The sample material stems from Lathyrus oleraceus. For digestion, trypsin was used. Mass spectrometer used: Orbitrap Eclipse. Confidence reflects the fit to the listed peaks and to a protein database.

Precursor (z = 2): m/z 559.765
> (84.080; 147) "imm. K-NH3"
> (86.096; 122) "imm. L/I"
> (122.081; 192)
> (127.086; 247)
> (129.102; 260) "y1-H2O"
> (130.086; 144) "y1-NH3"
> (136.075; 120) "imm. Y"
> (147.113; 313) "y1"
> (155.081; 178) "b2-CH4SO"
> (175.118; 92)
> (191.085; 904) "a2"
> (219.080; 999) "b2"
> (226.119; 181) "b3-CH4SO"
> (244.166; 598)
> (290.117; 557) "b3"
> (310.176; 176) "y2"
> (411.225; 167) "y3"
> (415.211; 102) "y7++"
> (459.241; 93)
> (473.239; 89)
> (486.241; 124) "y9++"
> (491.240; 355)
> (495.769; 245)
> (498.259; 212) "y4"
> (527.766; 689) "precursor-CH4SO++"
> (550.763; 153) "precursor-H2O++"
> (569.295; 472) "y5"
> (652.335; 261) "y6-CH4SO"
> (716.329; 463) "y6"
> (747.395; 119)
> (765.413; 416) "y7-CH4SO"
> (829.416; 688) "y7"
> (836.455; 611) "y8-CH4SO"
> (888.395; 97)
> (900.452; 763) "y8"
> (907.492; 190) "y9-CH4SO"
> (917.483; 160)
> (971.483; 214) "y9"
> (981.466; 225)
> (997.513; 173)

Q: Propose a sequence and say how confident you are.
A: M[Oxidation]AALM[Oxidation]ASTYK (99%)